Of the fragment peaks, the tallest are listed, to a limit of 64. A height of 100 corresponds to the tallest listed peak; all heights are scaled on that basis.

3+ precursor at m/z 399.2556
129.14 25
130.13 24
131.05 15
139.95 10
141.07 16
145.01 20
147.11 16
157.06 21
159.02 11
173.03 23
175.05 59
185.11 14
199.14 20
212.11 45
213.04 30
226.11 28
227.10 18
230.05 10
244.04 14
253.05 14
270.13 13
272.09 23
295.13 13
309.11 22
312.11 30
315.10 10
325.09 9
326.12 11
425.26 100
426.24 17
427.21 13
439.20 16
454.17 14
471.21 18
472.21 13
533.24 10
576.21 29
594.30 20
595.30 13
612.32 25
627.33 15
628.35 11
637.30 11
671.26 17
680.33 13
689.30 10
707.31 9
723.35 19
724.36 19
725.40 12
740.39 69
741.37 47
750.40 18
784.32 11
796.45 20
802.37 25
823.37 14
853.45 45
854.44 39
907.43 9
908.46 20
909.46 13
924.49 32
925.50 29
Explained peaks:
| m/z | ion |
|---|---|
| 147.11 | y(1) |
| 244.04 | a(3) |
| 272.09 | b(3) |
| 325.09 | b(4)-H2O |
| 471.21 | y(4) |
| 627.33 | y(5) |
| 740.39 | y(6) |
| 853.45 | y(7) |
| 924.49 | y(8) |
Rank 1: IGTAILRPNLK
Chance of being right: 99%
Modifications: none
Molecular formula: C54H98N16O14
Theoretical neutral mass: 1194.7448 Da
Intensity explained: 17%
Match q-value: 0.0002
Protein's organism: Trichodesmium erythraeum
Neutral mass: 1194.745 Da
Order taken from the database: I1-T3, P8-L10

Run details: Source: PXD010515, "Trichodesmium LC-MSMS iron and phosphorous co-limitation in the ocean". The sample derives from Trichodesmium erythraeum IMS101. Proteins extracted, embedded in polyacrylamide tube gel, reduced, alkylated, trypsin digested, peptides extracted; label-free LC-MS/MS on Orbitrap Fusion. Experimental condition: strain: IMS101. The digest was prepared with trypsin. Run on Orbitrap Fusion. Fragment m/z values are accurate only to about 0.5.